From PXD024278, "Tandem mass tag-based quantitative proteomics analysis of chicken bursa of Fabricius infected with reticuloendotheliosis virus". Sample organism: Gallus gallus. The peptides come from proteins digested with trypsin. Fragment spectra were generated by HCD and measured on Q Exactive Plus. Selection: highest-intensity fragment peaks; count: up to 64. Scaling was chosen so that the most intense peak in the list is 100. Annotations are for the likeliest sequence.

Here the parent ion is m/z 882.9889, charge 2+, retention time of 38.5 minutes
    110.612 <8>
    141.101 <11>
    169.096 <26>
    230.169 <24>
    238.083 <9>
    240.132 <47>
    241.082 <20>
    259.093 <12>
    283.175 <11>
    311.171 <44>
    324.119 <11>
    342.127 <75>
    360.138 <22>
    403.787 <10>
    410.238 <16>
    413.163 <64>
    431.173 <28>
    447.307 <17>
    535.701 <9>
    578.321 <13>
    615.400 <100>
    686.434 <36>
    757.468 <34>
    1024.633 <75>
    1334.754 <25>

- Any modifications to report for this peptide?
  Yes, this peptide carries acetylation on the N-terminus and a TMT 6/10/11-plex tag on K17.

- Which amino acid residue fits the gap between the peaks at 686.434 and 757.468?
  Difference 71.034, in line with alanine (A) (residue mass 71.037).

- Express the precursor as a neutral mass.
  That works out to 1763.963 Da: (m/z − 1.00728) × 2.

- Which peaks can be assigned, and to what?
  y4 at 615.400 | y9 at 1024.633 | b3-H2O at 342.127 | b4-H2O at 413.163 | int(APA) at 240.132 | int(APAA) at 311.171 | y5 at 686.434 | y6 at 757.468 | b4 at 431.173 | int(AP) at 169.096 | intact tag at 230.169 | b3 at 360.138 | b2-H2O at 241.082 | y2 at 447.307 | int(PAVAA) at 410.238 | b2 at 259.093 | int(AP-CO) at 141.101

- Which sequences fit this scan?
  [+42.0106]-SETAPAAAPAVAAPAAK[+229.1629]
Reliability: 99%

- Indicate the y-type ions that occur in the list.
  y2, y4, y5, y6 and y9.

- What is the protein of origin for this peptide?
  Histone H1.10 (P08286), residues 2 to 18 (not unique: other genes encoding it, 1).

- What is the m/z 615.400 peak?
  m/z 615.400 is identified as y4, representing the last 4 residues (PAAK), charge 1+.

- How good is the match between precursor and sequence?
  The expected m/z is 882.9883, making the error +0.7 ppm.